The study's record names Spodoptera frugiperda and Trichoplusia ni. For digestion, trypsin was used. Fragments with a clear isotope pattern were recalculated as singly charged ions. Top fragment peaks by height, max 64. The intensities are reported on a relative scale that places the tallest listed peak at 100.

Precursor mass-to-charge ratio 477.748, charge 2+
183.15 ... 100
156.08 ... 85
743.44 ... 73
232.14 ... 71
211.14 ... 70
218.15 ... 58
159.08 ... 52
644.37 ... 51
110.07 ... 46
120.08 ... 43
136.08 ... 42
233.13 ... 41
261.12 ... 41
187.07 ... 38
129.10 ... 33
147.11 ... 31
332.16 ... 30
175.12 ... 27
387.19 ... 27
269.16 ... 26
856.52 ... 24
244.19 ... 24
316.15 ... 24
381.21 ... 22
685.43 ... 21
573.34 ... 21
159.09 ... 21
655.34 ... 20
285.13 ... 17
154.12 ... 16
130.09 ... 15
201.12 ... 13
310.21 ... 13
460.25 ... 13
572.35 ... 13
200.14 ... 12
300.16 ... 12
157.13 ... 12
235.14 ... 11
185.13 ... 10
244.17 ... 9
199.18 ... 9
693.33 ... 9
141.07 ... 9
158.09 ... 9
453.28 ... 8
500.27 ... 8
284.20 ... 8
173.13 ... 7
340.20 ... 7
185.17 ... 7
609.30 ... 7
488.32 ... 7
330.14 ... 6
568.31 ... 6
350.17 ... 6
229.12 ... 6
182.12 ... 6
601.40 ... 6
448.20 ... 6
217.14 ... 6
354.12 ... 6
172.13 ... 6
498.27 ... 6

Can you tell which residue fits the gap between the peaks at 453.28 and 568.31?
Observed 115.03, residue mass 115.03, matched to aspartate (D).

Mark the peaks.
y1 at 156.08, y2 at 269.16, y3 at 340.20, y4 at 453.28, y5 at 568.31, y6 at 655.34, b2 at 187.07, b3 at 300.16, b4 at 387.19, a2 at 159.08, internal-LSD at 316.15, imm(H) at 110.07

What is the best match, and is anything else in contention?
DALSDLAIH
How sure: secure, 99%

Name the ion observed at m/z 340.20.
m/z 340.20 is labelled y3, which refers to the last 3 residues (AIH), charge 1+.

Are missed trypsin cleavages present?
No, none.